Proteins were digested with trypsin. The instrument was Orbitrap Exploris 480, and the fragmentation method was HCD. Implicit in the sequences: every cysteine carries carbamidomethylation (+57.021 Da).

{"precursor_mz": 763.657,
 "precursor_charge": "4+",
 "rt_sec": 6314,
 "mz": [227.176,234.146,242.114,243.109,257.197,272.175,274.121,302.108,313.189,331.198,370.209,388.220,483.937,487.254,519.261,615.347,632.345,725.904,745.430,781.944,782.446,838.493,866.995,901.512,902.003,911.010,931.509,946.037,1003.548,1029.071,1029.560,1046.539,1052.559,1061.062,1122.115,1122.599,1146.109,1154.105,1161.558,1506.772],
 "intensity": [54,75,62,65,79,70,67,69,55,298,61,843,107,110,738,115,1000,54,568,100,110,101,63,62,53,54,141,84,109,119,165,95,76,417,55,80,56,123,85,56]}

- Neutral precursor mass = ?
  The neutral mass is 3050.599 Da, from (m/z − 1.00728) × 4.

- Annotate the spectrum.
  234.146 y2 +SK; 331.198 y3 +P; 388.220 y4 +G; 519.261 y5 +M; 632.345 y6 +L; 745.430 y7 +L; 931.509 y8 +W; 1046.539 y9 +D; 1161.558 y10 +D; 487.254 b4; 615.347 b5 +K; 483.937 b13^3; 781.944 b14^2 +L; 838.493 b15^2 +L; 866.995 b16^2 +G; 946.037 b18^2 +SA; 1003.548 b19^2 +D; 1061.062 b20^2 +D; 1154.105 b21^2 +W; 313.189 y3-18; 370.209 y4-18; 901.512 b17-18^2; 902.003 b17-17^2; 1052.559 b20-17^2; 227.176 LL internal; 242.114 GPS internal; 257.197 KK internal; 782.446 b14^2+i

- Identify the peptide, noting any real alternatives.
  * DDKKKPVALLM(ox)HGLLGSADDWLLMGPSK, 0.99